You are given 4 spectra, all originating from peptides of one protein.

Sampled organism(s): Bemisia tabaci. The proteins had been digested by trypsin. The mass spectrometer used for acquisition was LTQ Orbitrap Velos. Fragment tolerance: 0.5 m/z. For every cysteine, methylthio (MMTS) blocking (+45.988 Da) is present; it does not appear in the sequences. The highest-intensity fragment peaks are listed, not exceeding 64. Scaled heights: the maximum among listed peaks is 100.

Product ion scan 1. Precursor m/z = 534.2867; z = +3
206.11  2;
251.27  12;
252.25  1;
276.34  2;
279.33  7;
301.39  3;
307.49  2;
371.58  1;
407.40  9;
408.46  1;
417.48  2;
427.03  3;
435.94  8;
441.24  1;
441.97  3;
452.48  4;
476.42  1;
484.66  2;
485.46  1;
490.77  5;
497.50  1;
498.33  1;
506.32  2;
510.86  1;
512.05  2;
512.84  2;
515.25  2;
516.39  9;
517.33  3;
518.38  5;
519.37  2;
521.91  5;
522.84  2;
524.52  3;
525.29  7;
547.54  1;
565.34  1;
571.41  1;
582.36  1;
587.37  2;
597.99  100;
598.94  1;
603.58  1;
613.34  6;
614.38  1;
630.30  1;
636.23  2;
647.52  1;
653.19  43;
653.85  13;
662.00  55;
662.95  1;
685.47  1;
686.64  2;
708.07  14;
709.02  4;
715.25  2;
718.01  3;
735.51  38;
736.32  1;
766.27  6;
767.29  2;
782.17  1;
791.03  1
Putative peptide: MFQPENLKPVLER (secure)
Fragment annotation: 417.48 y3, 516.39 y4, 613.34 y5, 597.99 y10 2+, 662.00 y11 2+, 735.51 y12 2+, 279.33 b2, 407.40 b3, 653.19 y11-H2O 2+, 435.94 y11-H2O 3+, 251.27 a2, 408.46 b3 iso1, 517.33 y4 iso1, 614.38 y5 iso1

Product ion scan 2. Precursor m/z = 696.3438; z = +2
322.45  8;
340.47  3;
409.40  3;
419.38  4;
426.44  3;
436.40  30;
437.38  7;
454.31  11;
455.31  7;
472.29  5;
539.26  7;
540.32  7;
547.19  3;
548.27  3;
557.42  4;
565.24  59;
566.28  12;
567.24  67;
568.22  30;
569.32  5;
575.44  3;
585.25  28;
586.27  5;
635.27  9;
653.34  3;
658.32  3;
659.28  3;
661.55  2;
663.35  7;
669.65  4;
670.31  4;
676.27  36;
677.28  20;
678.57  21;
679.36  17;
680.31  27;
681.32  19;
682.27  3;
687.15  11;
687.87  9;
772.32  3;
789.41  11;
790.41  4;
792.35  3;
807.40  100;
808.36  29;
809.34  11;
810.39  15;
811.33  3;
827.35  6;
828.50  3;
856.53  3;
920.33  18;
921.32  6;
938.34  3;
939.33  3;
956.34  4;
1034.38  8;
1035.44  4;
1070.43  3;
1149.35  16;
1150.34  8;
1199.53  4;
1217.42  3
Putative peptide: EIDNLLEENFR (secure)
Fragment annotation: 322.45 y2, 436.40 y3, 565.24 y4, 807.40 y6, 920.33 y7, 1034.38 y8, 1149.35 y9, 575.44 y9 2+, 472.29 b4, 585.25 b5, 827.35 b7, 956.34 b8, 1070.43 b9, 1217.42 b10, 547.19 y4-H2O, 789.41 y6-H2O, 454.31 b4-H2O, 567.24 b5-H2O, 680.31 b6-H2O, 810.39 b7-NH3, 938.34 b8-H2O, 939.33 b8-NH3, 1199.53 b10-H2O, 670.31 a6, 687.15 precursor-H2O 2+, 437.38 y3 iso1, 566.28 y4 iso1, 568.22 b5-H2O iso1, 586.27 b5 iso1, 808.36 y6 iso1, 811.33 b7-NH3 iso1, 828.50 b7 iso1, 921.32 y7 iso1, 1035.44 y8 iso1, 1150.34 y9 iso1

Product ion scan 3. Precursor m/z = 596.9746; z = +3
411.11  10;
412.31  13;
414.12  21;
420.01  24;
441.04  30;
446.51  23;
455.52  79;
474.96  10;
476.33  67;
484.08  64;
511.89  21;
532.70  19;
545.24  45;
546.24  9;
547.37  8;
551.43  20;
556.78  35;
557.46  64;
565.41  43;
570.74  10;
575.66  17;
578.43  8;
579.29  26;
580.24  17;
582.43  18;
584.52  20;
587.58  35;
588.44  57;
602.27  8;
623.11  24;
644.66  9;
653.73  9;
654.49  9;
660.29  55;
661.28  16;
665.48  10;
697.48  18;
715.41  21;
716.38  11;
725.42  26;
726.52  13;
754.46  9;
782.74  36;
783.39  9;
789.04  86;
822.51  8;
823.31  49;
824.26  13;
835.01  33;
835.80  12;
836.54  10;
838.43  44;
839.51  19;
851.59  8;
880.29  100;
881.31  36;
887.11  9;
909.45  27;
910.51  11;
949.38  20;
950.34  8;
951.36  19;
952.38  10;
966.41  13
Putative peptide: VITKDPALAGYDPDDAK (secure)
Fragment annotation: 545.24 y5, 660.29 y6, 823.31 y7, 412.31 y7 2+, 880.29 y8, 951.36 y9, 476.33 y9 2+, 532.70 y10 2+, 789.04 y15 2+, 557.46 b5, 725.42 b7, 838.43 b8, 420.01 b8 2+, 909.45 b9, 455.52 b9 2+, 484.08 b10 2+, 565.41 b11 2+, 546.24 y5 iso1, 661.28 y6 iso1, 726.52 b7 iso1, 824.26 y7 iso1, 839.51 b8 iso1, 881.31 y8 iso1, 910.51 b9 iso1, 952.38 y9 iso1

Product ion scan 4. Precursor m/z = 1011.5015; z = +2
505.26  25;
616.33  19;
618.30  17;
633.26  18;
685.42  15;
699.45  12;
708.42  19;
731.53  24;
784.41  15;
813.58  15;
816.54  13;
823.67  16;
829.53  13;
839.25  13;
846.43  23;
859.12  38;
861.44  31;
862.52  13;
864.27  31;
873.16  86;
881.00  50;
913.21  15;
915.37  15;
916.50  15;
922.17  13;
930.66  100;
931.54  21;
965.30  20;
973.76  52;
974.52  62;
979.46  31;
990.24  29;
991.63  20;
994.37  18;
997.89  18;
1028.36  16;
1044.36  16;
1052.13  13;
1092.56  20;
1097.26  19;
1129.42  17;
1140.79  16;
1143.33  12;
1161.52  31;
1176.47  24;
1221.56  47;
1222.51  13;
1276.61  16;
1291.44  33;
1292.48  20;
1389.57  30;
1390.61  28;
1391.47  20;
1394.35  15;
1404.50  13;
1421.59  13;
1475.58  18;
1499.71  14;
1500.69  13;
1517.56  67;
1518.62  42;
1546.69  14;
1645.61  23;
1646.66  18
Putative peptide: SFLQAALDSVEDIQKVDSG (secure)
Fragment annotation: 505.26 y5, 633.26 y6, 861.44 y8, 990.24 y9, 1176.47 y11, 1291.44 y12, 1404.50 y13, 1475.58 y14, 1546.69 y15, 618.30 b6, 731.53 b7, 846.43 b8, 1161.52 b11, 1276.61 b12, 1389.57 b13, 1517.56 b14, 1645.61 b15, 873.16 b16 2+, 930.66 b17 2+, 915.37 b9-H2O, 1143.33 b11-H2O, 1499.71 b14-H2O, 862.52 y8 iso1, 1292.48 y12 iso1, 1390.61 b13 iso1, 1500.69 b14-H2O iso1, 1518.62 b14 iso1, 1646.66 b15 iso1

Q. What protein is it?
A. 28S ribosomal protein S22, mitochondrial (BEMITA_LOCUS3825, A0A9P0A5I6).

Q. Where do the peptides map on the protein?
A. VITKDPALAGYDPDDAK (117-133), MFQPENLKPVLER (187-199), EIDNLLEENFR (258-268), SFLQAALDSVEDIQKVDSG (317-335).

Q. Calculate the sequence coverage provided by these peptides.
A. 60/335 residues (18%).